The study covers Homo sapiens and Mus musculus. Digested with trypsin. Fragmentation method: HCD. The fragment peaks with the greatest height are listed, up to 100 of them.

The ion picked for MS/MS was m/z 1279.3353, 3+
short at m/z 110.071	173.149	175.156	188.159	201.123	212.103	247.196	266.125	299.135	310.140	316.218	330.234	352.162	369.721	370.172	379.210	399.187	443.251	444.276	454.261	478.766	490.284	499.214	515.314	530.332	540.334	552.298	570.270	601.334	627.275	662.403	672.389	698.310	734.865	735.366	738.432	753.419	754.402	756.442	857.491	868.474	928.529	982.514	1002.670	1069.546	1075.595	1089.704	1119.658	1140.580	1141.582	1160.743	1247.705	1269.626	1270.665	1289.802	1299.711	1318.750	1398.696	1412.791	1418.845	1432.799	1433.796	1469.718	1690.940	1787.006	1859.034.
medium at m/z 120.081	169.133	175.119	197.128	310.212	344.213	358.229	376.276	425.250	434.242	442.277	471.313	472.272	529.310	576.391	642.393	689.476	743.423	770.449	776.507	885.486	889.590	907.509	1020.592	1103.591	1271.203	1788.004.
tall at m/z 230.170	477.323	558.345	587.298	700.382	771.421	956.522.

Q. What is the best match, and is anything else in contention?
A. (tmt)-QLSPTEAFPVLVGDM(ox)DNSGSLNAQVIHQLSPGLR (firm, 99%)

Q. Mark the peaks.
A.
mz,ion
175.12,y1+ +R
442.28,y4+ +PGL
529.31,y5+ +S
642.39,y6+ +L
770.45,y7+ +Q
907.51,y8+ +H
454.26,y8++
1020.59,y9+ +I
1119.66,y10+ +V
1318.75,y12+ +AQ
1432.80,y13+ +N
358.23,b1+ +(tmt)-Q
471.31,b2+ +L
558.35,b3+ +S
756.44,b5+ +PT
885.49,b6+ +E
956.52,b7+ +A
1103.59,b8+ +F
1299.71,b10+ +PV
1412.79,b11+ +L
425.25,y4-NH3+
753.42,y7-NH3+
540.33,b3-H2O+
738.43,b5-H2O+
330.23,a1+
857.49,a6+
928.53,a7+
1075.60,a8+
310.21,int. PVL
379.21,int. IHQ
399.19,int. PTEA
110.07,immonium H
120.08,immonium F
230.17,intact tag
1433.80,y13+ 13C

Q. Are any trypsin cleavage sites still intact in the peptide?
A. Zero.

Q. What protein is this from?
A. Mitochondrial import receptor subunit TOM40 homolog (Tomm40, Q9QYA2, Mus musculus), residues 140 to 173.

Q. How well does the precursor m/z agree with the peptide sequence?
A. The calculated m/z equals 1279.3332; accordingly, the error equals +1.7 ppm.